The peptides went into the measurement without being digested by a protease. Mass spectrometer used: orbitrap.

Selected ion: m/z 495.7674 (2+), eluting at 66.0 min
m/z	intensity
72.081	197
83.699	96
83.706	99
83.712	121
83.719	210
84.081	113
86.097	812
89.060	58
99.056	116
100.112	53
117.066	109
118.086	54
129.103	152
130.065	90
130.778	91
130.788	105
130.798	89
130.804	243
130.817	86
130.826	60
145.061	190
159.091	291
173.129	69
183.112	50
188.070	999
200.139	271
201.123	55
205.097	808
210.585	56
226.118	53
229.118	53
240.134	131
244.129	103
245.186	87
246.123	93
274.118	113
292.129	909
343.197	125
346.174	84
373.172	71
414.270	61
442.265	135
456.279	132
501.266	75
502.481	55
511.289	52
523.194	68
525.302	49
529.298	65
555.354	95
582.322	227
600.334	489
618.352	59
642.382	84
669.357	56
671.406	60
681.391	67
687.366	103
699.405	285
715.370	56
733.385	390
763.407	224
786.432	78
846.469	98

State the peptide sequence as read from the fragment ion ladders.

The precursor ion at m/z 495.7674 carries charge 2+, so its neutral mass is 989.520 Da.

Series: y; read from: C-terminus; start: water plus a proton (19.018):
y1 205.097: +186.079 = W
y2 292.129: +87.032 = S
y 618.352: +326.223 = unidentified residues
y 733.385: +115.033 = D
y 846.469: +113.084 = L/I
MH+ exceeds the last y ion by 144.06, corresponding to a gap that could be G + S

b series, N-terminal end first, starting from the mass of a proton (1.007):
b2 145.061: +144.054 = a gap that could be G + S
b4 373.172: +228.111 = a gap that could be D + L/I, or E + V, or M + P
b5 501.266: +128.094 = K
b6 600.334: +99.068 = V
b7 699.405: +99.071 = V
b8 786.432: +87.027 = S
MH+ minus water minus the last b ion: 186.08 = W

So far the sequence reads (144.054 Da)LDKVVSW, with masses in place of the unread parts. Mass does not tell L from I, so L stands for either.

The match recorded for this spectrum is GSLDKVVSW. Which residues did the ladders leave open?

GS weighs 144.053, for the gap of 144.054.
Calculated mass 989.518 Da; observed 989.520 Da.

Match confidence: firm
Peak annotations:
205.097 → y1+
292.129 → y2+
618.352 → y5+
733.385 → y6+
846.469 → y7+
145.061 → b2+
373.172 → b4+
501.266 → b5+
600.334 → b6+
699.405 → b7+
786.432 → b8+
274.118 → y2-H2O+
715.370 → y6-H2O+
240.134 → b3-H2O+
582.322 → b6-H2O+
681.391 → b7-H2O+
117.066 → a2+
671.406 → a7+
173.129 → int SL-CO
183.112 → int SL-H2O
201.123 → int SL
229.118 → int LD
244.129 → int DK
343.197 → int DKV
414.270 → int KVVS
442.265 → int DKVV
456.279 → int LDKV
72.081 → imm(V)
84.081 → imm(K-NH3)
86.097 → imm(L/I)
159.091 → imm(W)